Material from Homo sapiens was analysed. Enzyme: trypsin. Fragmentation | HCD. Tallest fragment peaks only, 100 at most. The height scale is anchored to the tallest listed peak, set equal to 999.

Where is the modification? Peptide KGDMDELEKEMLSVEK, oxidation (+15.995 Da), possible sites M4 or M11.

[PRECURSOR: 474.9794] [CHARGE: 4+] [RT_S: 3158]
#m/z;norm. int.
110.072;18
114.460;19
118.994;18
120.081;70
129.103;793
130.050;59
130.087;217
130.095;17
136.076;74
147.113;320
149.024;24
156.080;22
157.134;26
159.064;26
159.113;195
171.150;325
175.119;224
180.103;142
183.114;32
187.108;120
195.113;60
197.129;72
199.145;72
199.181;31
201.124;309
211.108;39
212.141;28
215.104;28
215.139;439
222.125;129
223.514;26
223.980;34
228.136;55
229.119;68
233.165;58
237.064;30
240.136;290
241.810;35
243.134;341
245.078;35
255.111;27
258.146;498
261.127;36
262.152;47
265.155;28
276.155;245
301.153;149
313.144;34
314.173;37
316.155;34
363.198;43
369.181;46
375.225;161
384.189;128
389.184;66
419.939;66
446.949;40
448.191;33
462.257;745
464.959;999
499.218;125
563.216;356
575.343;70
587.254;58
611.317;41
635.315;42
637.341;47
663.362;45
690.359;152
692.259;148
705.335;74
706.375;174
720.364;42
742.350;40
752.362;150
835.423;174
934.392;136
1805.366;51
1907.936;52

The modified residue is M4: KGDM[+15.9949]DELEKEMLSVEK. b5 at 563.216, y6 at 706.375 and y7 at 835.423: consistent with M4, not with M11.

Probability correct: 99%
Fragment ions:
129.103: y1-H2O
130.087: y1-NH3
147.113: y1
258.146: y2-H2O
276.155: y2
301.153: b3
375.225: y3
384.189: b4-CH4SO
389.184: int KEM
448.191: b4
462.257: y4
499.218: b5-CH4SO
563.216: b5
575.343: y5
587.254: b10-H2O++
692.259: b6
706.375: y6
835.423: y7
934.392: b8